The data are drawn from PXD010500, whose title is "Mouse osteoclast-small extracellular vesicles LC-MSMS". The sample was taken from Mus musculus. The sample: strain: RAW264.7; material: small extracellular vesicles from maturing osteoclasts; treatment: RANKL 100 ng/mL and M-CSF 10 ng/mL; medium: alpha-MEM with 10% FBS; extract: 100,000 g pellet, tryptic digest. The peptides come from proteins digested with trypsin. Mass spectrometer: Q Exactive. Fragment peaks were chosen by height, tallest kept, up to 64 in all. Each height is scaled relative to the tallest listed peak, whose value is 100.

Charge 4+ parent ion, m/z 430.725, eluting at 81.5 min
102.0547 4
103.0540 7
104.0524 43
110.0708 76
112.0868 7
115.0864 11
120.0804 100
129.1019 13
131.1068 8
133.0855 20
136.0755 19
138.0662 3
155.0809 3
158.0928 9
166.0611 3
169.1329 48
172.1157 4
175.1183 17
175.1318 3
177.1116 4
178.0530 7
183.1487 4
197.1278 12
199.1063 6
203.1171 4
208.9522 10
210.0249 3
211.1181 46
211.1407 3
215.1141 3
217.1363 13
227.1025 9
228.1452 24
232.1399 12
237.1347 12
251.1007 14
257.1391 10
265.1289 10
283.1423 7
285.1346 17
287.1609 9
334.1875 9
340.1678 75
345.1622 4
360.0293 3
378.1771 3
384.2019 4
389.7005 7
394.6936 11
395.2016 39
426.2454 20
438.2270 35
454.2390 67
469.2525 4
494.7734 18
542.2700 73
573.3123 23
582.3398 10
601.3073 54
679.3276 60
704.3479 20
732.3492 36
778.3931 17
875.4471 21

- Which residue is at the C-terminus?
  Arginine, written R.

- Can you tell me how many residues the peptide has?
  Length: 14 residues.

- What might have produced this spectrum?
  #1 ARPEFMLPVHFYGR - 0.99

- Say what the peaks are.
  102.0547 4 immonium E
103.0540 7 n/a
104.0524 43 immonium M
110.0708 76 immonium H
112.0868 7 immonium R-17
115.0864 11 n/a
120.0804 100 immonium F
129.1019 13 n/a
131.1068 8 n/a
133.0855 20 n/a
136.0755 19 immonium Y
138.0662 3 n/a
155.0809 3 n/a
158.0928 9 y1-17
166.0611 3 n/a
169.1329 48 int PV-28
172.1157 4 n/a
175.1183 17 y1
175.1318 3 n/a
177.1116 4 n/a
178.0530 7 n/a
183.1487 4 n/a
197.1278 12 int PV
199.1063 6 int PE-28
203.1171 4 n/a
208.9522 10 n/a
210.0249 3 n/a
211.1181 46 b2-17
211.1407 3 n/a
215.1141 3 y2-17
217.1363 13 n/a
227.1025 9 int PE
228.1452 24 b2
232.1399 12 y2
237.1347 12 int VH
251.1007 14 n/a
257.1391 10 int HF-28
265.1289 10 n/a
283.1423 7 n/a
285.1346 17 int HF
287.1609 9 n/a
334.1875 9 int PVH
340.1678 75 y5^2
345.1622 4 n/a
360.0293 3 n/a
378.1771 3 y3-17
384.2019 4 int VHF
389.7005 7 y6^2
394.6936 11 n/a
395.2016 39 y3
426.2454 20 a4
438.2270 35 y7^2
454.2390 67 b4
469.2525 4 n/a
494.7734 18 y8^2
542.2700 73 y4
573.3123 23 a5
582.3398 10 n/a
601.3073 54 b5
679.3276 60 y5
704.3479 20 a6
732.3492 36 b6
778.3931 17 y6
875.4471 21 y7

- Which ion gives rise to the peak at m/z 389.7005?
  Peak m/z 389.7005 -> y6^2: the last 6 residues (VHFYGR), charge 2+.

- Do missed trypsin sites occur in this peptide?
  It has none.